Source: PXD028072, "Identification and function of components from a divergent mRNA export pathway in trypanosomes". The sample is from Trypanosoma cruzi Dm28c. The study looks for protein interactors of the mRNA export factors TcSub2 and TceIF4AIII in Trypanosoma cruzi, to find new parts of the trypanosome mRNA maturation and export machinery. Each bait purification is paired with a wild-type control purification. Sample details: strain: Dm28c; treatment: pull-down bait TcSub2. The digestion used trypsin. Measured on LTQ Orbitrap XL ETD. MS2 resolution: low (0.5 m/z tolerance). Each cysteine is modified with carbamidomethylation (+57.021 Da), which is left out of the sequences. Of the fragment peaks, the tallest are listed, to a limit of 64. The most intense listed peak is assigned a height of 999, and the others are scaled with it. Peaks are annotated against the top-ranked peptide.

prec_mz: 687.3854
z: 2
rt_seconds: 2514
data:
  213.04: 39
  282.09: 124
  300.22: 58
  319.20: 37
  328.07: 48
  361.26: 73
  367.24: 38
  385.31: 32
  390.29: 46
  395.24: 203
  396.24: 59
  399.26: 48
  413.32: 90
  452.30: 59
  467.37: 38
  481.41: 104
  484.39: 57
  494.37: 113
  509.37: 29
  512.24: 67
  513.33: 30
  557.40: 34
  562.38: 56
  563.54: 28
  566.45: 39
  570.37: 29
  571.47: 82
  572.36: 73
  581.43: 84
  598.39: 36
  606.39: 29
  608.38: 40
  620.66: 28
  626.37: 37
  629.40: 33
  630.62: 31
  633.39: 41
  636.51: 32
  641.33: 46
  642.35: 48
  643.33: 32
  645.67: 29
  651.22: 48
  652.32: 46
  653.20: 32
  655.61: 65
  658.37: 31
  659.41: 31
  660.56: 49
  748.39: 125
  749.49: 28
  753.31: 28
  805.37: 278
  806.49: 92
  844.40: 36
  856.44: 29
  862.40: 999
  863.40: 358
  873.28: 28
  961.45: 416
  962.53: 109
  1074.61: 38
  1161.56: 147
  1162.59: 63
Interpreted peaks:
  319.20 y3 +ATK
  390.29 y4 +A
  562.38 y6 +TA
  748.39 y8 +GE
  805.37 y9 +G
  862.40 y10 +G
  961.45 y11 +V
  481.41 y11++
  1074.61 y12 +I
  1161.56 y13 +S
  581.43 y13++
  213.04 b2 +LV
  300.22 b3 +S
  413.32 b4 +I
  512.24 b5 +V
  626.37 b7 +GG
  844.40 y10-H2O
  282.09 b3-H2O
  395.24 b4-H2O
  494.37 b5-H2O
  608.38 b7-H2O
  385.31 a4
  484.39 a5
  598.39 a7
  513.33 b5 M+1
  563.54 y6 M+1
  749.49 y8 M+1
  806.49 y9 M+1
  863.40 y10 M+1
  962.53 y11 M+1
  1162.59 y13 M+1
ID: LVSIVGGGETAAATK, 0.99
Modified residues: none
Chemical formula: C59H104N16O21
Share of listed intensity explained: 74%
Backbone bonds with an ion: 9 of 14
From protein: Phosphoglycerate kinase (TCDM_02085, V5BX24)
Observed mass: 1372.756 Da